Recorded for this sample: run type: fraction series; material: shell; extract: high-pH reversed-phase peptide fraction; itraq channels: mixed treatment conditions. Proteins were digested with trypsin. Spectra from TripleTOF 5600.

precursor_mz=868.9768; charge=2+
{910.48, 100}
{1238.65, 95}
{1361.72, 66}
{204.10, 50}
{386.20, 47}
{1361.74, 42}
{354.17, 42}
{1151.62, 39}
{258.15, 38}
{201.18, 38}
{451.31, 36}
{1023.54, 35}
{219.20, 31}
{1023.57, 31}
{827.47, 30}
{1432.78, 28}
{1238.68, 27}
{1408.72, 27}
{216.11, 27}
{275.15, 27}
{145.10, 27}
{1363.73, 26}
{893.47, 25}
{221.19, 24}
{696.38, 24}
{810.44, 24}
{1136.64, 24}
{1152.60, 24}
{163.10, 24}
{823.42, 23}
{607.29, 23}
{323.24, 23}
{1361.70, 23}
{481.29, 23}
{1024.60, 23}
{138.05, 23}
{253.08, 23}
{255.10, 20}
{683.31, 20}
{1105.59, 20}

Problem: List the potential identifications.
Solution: SAVAGLSQISENEK[iTRAQ8plex]
Match probability: 99%

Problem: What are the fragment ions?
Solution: y5 910.48 | y8 1238.65 | b5 386.20 | y7 1151.62 | b3 258.15 | y1 451.31 | y6 1023.57 | b9 827.47 | y5-NH3 893.47 | b8-H2O 696.38 | b9-NH3 810.44

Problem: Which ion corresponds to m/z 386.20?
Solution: The peak at m/z 386.20 is assigned to b5, which represents the first 5 residues (SAVAG), charge 1+.

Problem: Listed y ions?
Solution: y1, y5, y6, y7 and y8.

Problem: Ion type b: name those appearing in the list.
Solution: b3, b5 and b9.

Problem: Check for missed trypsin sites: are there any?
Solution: Zero missed sites.